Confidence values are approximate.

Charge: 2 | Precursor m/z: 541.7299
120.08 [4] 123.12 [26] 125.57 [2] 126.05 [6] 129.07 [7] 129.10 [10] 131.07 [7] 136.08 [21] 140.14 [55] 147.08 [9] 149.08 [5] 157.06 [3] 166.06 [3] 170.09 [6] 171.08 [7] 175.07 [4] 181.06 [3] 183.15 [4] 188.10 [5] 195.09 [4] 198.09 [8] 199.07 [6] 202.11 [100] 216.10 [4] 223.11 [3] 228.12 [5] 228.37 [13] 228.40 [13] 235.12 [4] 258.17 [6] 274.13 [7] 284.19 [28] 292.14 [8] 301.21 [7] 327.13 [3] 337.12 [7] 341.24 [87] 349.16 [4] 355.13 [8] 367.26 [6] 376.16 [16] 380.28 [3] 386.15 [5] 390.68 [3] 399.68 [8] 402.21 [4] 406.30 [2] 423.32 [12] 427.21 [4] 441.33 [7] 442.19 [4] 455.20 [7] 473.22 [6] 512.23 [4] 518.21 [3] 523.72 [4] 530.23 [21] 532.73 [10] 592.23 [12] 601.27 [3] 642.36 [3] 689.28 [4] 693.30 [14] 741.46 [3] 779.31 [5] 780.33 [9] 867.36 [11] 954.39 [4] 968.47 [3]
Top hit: QSSSYGPHGY
Confidence in the match: 99%
Modified residues: none
Calculated mass: 1081.4465 Da
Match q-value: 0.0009
Organism: Homo sapiens
Measured neutral mass: 1081.445 Da
Specificity: one end was not made by the enzyme
Annotated peaks: y5+ at 530.23 | immonium Y at 136.08 | y3+ at 376.16 | y6+ at 693.30 | b6-H2O+ at 592.23 | y8+ at 867.36 | prec-H2O++ at 532.73 | y7+ at 780.33 | GPH internal at 292.14 | b2-H2O+ at 198.09 | y4-H2O+ at 455.20 | b2-NH3+ at 199.07 | y4+ at 473.22 | a2+ at 188.10 | b7-H2O+ at 689.28 | y9+ at 954.39 | b9-H2O++ at 442.19 | b2+ at 216.10 | GPHG internal at 349.16 | y7++ at 390.68

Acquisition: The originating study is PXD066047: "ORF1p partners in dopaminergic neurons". Species in the dataset: Homo sapiens and Mus musculus. Sample conditions: material: differentiated dopaminergic neurons. Digestion protease: trypsin. Tandem mass spectra were obtained on Orbitrap Exploris 480 by means of HCD fragmentation.